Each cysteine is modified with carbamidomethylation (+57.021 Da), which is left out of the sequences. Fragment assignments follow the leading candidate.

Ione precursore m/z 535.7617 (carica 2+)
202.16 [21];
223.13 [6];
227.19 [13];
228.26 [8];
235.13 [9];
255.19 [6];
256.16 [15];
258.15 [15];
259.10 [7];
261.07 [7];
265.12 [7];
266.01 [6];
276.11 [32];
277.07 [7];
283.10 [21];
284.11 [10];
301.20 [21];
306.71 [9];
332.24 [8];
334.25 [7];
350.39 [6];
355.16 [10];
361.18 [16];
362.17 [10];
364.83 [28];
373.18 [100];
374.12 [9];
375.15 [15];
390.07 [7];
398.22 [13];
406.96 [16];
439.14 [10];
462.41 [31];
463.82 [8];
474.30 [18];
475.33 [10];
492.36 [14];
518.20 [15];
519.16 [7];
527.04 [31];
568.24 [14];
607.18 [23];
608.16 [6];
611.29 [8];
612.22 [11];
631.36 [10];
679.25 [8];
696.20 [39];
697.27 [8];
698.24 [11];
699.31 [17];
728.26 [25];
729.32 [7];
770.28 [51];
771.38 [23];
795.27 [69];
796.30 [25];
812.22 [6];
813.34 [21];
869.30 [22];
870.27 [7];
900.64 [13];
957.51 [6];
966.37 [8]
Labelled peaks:
y2: 276.11
y3: 373.18
y5: 607.18
y6: 770.28
y7: 869.30
b2: 202.16
b3: 301.20
b6: 698.24
b7: 795.27
y2-H2O: 258.15
y3-H2O: 355.16
b3-H2O: 283.10
b5-NH3 or y4-H2O: 518.20
prec-H2O²⁺: 527.04
y3+i: 374.12
y5+i: 608.16
y6+i: 771.38
b7+i: 796.30
y7+i: 870.27
Best candidate: NSVYAYPEK
ID confidence: 0.99
Next best: none in contention
PTMs: none; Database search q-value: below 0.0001; Taxon: Bacillus subtilis; Measured neutral mass: 1069.509 Da

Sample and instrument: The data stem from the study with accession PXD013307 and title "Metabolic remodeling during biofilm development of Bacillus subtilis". Organism of origin: Bacillus subtilis subsp. subtilis NCIB 3610 = ATCC 6051 = DSM 10. The protease used was trypsin. Precursor fragmentation: HCD. The fragment scans are low resolution (about ±0.5 m/z).